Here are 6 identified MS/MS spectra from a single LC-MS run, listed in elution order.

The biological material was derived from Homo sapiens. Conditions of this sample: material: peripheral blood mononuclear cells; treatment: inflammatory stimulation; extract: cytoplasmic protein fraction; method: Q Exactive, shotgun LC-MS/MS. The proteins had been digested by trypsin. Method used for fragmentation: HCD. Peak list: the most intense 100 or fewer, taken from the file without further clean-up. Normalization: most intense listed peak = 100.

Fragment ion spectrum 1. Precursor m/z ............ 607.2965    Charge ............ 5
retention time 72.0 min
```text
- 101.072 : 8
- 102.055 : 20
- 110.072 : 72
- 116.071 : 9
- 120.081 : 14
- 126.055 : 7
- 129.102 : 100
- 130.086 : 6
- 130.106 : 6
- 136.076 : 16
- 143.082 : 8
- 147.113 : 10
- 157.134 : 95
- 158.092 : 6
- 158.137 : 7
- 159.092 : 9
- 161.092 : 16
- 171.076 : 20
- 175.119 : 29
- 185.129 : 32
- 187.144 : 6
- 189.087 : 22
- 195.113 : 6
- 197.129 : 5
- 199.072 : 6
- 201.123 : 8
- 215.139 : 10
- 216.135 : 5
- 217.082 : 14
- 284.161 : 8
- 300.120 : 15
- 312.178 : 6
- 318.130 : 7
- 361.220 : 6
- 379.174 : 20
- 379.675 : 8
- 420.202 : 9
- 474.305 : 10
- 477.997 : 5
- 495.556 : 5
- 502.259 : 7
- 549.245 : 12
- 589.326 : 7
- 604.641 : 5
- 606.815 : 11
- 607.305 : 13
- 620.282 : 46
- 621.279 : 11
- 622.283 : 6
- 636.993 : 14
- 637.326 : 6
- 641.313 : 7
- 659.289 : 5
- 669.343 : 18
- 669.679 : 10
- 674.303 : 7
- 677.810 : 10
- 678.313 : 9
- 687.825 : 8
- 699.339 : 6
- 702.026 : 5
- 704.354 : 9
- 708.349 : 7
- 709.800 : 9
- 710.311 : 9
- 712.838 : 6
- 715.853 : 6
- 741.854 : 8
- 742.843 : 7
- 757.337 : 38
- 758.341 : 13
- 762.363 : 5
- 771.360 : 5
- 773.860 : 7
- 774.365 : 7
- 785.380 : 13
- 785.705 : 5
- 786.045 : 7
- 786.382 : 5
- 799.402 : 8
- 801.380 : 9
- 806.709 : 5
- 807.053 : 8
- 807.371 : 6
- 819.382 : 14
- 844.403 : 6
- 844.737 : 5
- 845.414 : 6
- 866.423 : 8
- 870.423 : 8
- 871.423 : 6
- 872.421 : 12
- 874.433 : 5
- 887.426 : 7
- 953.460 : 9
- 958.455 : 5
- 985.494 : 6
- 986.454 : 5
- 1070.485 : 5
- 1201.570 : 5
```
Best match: ALTSELANARDESKKTANDM[Oxidation]IHAENMR
Chance of being right: 99%
Also possible: none in contention
Peak labels: {"102.055": "imm(E)", "110.072": "imm(H)", "157.134": "a2", "158.092": "y1-NH3", "158.137": "a2 isotope", "175.119": "y1", "185.129": "b2", "300.120": "internal TSE-H2O", "318.130": "internal TSE", "379.174": "y6++", "379.675": "y6++ isotope", "420.202": "y3", "502.259": "b5", "549.245": "y4", "620.282": "y5", "621.279": "y5 isotope", "622.283": "y5 2nd isotope", "659.289": "y11++", "677.810": "y12-CH4SO++", "678.313": "y12-CH4SO++ isotope", "709.800": "y12++", "741.854": "y13-CH4SO++", "757.337": "y6", "758.341": "y6 isotope", "773.860": "y13++", "774.365": "y13++ isotope", "799.402": "b15-NH3++", "806.709": "y21+++", "844.403": "y22+++", "844.737": "y22+++ isotope", "870.423": "y7", "871.423": "y7 isotope", "872.421": "y15-H2O++", "887.426": "y23+++", "953.460": "b26+++"}

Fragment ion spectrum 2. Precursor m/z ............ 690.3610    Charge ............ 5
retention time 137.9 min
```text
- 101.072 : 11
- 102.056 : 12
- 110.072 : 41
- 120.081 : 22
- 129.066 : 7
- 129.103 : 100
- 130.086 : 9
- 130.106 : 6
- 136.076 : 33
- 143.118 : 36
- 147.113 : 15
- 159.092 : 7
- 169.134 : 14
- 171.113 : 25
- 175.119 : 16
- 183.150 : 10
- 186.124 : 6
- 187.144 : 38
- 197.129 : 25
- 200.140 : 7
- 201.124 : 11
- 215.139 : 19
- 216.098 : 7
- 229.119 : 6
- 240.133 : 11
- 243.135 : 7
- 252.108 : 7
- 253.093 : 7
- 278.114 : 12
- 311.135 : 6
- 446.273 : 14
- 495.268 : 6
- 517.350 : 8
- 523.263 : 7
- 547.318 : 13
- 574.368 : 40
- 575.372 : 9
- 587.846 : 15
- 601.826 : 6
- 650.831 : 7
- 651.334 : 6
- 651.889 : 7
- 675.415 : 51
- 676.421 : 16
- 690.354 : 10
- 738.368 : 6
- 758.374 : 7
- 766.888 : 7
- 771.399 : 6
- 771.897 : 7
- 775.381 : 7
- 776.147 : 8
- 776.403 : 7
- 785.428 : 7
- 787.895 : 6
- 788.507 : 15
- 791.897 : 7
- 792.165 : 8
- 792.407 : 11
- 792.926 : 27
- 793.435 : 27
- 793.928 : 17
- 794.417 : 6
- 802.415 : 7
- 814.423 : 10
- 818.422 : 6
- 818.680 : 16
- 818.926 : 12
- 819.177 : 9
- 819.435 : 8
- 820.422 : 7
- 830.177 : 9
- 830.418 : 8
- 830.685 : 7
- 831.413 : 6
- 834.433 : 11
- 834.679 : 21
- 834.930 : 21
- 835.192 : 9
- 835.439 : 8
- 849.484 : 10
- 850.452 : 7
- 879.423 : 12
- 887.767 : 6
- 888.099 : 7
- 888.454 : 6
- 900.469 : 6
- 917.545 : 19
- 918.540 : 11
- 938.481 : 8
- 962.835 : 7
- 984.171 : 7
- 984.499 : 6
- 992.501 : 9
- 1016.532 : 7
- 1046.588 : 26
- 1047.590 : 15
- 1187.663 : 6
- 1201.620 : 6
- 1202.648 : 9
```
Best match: IGITNHDEYSLVRELM[Oxidation]EEKKEEITGTLRK
Chance of being right: 90%
Also possible: none in contention
Peak labels: {"102.056": "imm(E)", "110.072": "imm(H)", "129.103": "y1-H2O", "130.086": "y1-NH3", "130.106": "y1-H2O isotope", "136.076": "imm(Y)", "143.118": "a2", "147.113": "y1", "171.113": "b2", "200.140": "y3-NH3++", "517.350": "y4", "574.368": "y5", "575.372": "y5 isotope", "587.846": "y10++", "651.889": "y11++", "675.415": "y6", "676.421": "y6 isotope", "788.507": "y7", "814.423": "b14++", "917.545": "y8", "918.540": "y8 isotope", "1046.588": "y9", "1047.590": "y9 isotope", "1201.620": "b20++"}

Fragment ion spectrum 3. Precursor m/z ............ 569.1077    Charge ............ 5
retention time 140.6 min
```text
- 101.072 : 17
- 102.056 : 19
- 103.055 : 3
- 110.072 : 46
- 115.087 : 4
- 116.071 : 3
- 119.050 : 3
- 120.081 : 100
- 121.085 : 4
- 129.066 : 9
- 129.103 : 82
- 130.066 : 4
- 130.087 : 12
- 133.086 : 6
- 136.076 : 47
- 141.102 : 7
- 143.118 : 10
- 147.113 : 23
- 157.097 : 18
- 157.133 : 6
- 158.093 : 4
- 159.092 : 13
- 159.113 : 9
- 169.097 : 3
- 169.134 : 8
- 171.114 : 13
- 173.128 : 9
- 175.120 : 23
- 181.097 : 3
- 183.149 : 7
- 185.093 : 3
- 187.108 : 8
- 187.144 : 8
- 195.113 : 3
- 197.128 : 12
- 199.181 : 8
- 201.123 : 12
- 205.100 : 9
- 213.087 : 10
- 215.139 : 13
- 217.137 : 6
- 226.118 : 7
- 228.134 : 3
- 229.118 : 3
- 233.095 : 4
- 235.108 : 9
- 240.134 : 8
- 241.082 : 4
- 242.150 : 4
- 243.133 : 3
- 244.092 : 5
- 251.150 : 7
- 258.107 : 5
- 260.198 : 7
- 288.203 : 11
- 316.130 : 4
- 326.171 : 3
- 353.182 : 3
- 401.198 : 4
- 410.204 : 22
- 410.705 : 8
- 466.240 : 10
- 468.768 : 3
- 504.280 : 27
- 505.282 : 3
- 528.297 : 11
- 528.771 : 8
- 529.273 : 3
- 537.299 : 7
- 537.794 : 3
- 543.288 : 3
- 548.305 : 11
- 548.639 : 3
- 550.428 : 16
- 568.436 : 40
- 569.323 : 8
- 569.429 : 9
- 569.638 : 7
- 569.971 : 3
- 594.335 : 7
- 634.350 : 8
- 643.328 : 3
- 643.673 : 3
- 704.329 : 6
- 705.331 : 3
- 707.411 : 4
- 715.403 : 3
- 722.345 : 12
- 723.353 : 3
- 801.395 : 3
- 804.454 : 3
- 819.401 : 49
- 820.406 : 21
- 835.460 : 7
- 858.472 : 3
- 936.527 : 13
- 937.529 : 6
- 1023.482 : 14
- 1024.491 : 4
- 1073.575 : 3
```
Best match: VSDKEKIDQLQEELLHTQLKYQR
Chance of being right: 90%
Also possible: none in contention
Peak labels: {"101.072": "imm(Q)", "102.056": "imm(E)", "110.072": "imm(H)", "136.076": "imm(Y)", "158.093": "y1-NH3", "159.113": "a2", "169.097": "b2-H2O", "175.120": "y1", "187.108": "b2", "466.240": "y3", "468.768": "y7++", "528.297": "y8-H2O++", "537.299": "y8++", "594.335": "y4", "707.411": "y5", "936.527": "y7", "937.529": "y7 isotope", "1073.575": "y8"}

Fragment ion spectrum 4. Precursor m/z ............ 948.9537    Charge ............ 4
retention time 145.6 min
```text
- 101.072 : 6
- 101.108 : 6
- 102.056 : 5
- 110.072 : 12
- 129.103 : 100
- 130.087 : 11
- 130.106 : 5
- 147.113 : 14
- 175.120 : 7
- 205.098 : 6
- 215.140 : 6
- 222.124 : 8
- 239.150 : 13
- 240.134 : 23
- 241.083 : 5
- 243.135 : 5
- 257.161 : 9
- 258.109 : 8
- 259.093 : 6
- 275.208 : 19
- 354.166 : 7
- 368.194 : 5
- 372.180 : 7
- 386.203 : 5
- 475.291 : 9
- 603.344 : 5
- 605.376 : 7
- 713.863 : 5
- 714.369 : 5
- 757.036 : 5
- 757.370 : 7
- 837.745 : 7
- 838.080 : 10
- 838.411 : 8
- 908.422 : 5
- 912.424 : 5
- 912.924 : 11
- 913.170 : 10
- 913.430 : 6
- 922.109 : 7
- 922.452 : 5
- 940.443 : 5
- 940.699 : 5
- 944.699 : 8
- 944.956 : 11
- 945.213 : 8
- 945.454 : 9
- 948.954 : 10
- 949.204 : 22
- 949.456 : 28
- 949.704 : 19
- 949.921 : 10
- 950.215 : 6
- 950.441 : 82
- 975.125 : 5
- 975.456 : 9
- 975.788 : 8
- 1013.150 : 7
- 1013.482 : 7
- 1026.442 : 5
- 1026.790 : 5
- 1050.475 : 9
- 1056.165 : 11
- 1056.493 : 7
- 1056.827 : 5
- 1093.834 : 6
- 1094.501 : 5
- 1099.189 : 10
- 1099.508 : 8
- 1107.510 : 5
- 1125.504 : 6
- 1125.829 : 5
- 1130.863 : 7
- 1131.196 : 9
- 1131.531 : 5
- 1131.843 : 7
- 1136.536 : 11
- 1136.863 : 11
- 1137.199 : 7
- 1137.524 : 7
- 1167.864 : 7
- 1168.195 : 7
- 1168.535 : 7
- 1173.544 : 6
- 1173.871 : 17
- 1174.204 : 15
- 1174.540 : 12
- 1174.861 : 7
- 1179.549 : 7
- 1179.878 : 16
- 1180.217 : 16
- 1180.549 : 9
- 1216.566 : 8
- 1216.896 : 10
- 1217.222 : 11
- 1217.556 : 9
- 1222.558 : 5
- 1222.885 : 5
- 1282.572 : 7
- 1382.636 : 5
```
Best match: KQELEEIC[Carbamidomethyl]HDLEARVEEEEERC[Carbamidomethyl]QHLQAEKK
Chance of being right: 99%
Also possible: none in contention
Peak labels: {"101.072": "imm(Q)", "101.108": "a1", "102.056": "imm(E)", "110.072": "imm(H)", "129.103": "y1-H2O", "130.087": "y1-NH3", "130.106": "y1-H2O isotope", "147.113": "y1", "239.150": "b2-H2O", "240.134": "b2-NH3", "257.161": "b2", "275.208": "y2", "368.194": "b3-H2O", "386.203": "b3", "475.291": "y4", "603.344": "y5", "713.863": "y11++", "714.369": "y11++ isotope", "757.036": "y18+++", "757.370": "y18+++ isotope", "837.745": "y20+++", "838.080": "y20+++ isotope", "838.411": "y20+++ 2nd isotope", "944.699": "parent-NH3++++", "944.956": "parent-NH3++++ isotope", "945.213": "parent-NH3++++ 2nd isotope", "948.954": "parent++++", "949.204": "parent++++ isotope", "949.456": "parent++++ 2nd isotope", "949.704": "parent++++ 3rd isotope", "975.125": "y23+++", "975.456": "y23+++ isotope", "975.788": "y23+++ 2nd isotope", "1136.536": "y27+++", "1136.863": "y27+++ isotope", "1137.199": "y27+++ 2nd isotope", "1137.524": "y27+++ 3rd isotope", "1173.544": "b28+++", "1173.871": "b28+++ isotope", "1174.204": "b28+++ 2nd isotope", "1174.540": "b28+++ 3rd isotope", "1179.549": "y28+++", "1179.878": "y28+++ isotope", "1180.217": "y28+++ 2nd isotope", "1180.549": "y28+++ 3rd isotope", "1282.572": "b10"}

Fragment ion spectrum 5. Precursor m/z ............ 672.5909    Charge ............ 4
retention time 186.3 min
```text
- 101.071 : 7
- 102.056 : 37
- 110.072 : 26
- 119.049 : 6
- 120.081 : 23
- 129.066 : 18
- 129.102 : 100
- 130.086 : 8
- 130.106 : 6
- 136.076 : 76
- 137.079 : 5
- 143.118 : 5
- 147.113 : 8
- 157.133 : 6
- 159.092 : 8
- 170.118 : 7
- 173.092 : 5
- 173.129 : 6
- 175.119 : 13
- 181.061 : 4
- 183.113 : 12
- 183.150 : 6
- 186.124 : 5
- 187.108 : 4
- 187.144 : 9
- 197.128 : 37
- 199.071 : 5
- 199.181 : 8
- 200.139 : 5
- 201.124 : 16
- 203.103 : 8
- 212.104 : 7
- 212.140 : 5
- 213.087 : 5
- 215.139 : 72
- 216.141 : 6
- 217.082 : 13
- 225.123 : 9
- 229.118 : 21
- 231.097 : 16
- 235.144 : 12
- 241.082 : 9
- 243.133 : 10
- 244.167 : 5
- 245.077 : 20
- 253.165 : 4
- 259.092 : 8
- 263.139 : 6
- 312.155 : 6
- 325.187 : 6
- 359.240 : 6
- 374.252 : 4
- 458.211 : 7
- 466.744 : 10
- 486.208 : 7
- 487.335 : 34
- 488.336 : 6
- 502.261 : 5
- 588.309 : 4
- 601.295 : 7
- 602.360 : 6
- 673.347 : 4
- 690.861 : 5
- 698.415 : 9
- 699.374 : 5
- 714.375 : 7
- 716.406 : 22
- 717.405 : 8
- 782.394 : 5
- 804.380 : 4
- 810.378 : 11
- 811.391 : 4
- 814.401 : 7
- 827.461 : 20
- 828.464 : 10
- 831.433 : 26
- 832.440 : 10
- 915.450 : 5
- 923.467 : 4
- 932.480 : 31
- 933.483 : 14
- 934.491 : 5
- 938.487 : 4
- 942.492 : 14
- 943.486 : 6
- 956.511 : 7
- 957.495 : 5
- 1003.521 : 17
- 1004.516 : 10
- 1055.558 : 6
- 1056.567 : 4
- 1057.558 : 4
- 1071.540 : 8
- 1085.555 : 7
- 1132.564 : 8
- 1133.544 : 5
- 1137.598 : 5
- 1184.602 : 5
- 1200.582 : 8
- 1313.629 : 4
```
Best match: EILDESLRLLDEEEATDNDLRAK
Chance of being right: 99%
Also possible: none in contention
Peak labels: {"102.056": "a1", "129.102": "y1-H2O", "130.086": "y1-NH3", "130.106": "y1-H2O isotope", "147.113": "y1", "200.139": "y2-H2O", "201.124": "y2-NH3", "215.139": "a2", "216.141": "a2 isotope", "225.123": "b2-H2O", "243.133": "b2", "244.167": "y4++", "374.252": "y3", "466.744": "y8++", "487.335": "y4", "488.336": "y4 isotope", "502.261": "y9++", "602.360": "y5", "699.374": "y6-NH3", "716.406": "y6", "717.405": "y6 isotope", "782.394": "b7-H2O", "814.401": "y7-NH3", "831.433": "y7", "832.440": "y7 isotope", "915.450": "y8-NH3", "932.480": "y8", "933.483": "y8 isotope", "934.491": "y8 2nd isotope", "938.487": "b8-H2O", "956.511": "b8", "1003.521": "y9", "1004.516": "y9 isotope", "1132.564": "y10"}

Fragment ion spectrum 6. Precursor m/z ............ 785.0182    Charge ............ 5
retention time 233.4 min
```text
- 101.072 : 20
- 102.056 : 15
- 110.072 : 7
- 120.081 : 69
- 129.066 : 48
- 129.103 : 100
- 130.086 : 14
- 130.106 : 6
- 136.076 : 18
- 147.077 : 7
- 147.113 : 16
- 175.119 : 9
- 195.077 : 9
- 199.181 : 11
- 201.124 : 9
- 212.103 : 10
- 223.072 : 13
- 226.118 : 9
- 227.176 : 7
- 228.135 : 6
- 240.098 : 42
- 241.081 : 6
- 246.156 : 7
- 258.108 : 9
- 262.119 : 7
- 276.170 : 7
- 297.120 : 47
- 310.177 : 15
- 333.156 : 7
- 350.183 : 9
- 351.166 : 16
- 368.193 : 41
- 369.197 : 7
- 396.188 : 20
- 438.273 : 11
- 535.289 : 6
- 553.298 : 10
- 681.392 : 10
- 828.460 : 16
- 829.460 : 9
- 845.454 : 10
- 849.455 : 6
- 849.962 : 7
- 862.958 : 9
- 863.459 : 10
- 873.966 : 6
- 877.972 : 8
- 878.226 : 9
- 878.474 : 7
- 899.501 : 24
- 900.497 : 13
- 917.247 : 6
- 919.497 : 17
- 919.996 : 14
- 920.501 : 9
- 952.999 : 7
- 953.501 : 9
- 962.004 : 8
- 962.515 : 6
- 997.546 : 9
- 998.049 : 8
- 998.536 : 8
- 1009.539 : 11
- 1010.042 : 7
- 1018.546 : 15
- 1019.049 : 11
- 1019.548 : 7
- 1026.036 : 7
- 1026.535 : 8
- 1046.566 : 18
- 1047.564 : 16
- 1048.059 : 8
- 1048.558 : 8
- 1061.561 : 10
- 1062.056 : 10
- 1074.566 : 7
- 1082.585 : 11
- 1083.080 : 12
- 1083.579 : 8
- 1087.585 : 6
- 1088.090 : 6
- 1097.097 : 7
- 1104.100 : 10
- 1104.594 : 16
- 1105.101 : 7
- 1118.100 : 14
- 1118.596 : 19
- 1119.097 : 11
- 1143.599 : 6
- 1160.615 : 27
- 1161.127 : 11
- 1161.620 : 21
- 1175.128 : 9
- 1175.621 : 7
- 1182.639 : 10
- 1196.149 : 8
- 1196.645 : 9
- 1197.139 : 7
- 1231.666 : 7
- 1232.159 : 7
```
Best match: EQGVLSFWRGNLANVIRYFPTQALNFAFKDKYK
Chance of being right: 90%
Also possible: none in contention
Peak labels: {"101.072": "imm(Q)", "102.056": "a1", "120.081": "imm(F)", "129.103": "y1-H2O", "130.086": "y1-NH3", "130.106": "y1-H2O isotope", "136.076": "imm(Y)", "147.077": "y2-NH3++", "147.113": "y1", "240.098": "b2-H2O", "241.081": "b2-NH3", "258.108": "b2", "297.120": "b3-H2O", "310.177": "y2", "333.156": "internal NFA", "396.188": "b4-H2O", "438.273": "y3", "535.289": "y4-H2O", "553.298": "y4", "681.392": "y5", "828.460": "y6", "829.460": "y6 isotope", "845.454": "y21+++", "899.501": "y7", "900.497": "y7 isotope", "1046.566": "y8", "1047.564": "y8 isotope", "1160.615": "y9", "1161.620": "y9 isotope"}